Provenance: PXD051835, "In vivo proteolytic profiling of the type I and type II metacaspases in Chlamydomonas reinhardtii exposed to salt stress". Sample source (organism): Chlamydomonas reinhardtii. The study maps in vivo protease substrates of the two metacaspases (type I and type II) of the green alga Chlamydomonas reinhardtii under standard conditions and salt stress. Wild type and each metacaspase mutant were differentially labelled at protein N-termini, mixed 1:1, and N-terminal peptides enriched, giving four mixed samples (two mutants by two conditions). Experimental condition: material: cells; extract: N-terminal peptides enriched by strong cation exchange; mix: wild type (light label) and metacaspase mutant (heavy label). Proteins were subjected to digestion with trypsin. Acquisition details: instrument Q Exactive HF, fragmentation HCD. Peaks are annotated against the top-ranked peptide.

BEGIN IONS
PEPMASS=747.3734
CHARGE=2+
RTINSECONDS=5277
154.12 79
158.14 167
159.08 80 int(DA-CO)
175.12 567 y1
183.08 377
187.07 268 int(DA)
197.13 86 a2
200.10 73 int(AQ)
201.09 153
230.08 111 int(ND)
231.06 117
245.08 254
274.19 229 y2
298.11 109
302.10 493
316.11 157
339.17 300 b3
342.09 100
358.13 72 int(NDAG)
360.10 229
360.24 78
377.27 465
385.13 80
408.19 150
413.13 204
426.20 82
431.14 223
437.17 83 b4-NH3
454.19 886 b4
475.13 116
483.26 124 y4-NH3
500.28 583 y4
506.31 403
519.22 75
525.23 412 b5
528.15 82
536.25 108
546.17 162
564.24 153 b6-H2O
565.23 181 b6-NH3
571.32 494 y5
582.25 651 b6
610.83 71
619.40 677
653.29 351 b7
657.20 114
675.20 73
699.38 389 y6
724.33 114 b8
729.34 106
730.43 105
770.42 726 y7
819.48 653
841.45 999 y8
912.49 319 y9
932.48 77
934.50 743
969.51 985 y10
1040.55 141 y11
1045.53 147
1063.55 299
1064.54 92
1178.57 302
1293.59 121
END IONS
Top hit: [Gln->pyro-Glu]-QLNDAGAAAQAPEVR [very high, 99%]
Modified residues: cyclisation to pyroglutamate on the N-terminus
Formula: C62H100N20O23
Calculated monoisotopic mass: 1492.7270 Da
Share of listed intensity explained: 54%
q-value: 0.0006
Source protein: Ubiquinone biosynthesis protein (CHLRE_09g401478v5, A0A2K3DF26)
Taxon: Chlamydomonas reinhardtii
Measured neutral mass: 1492.732 Da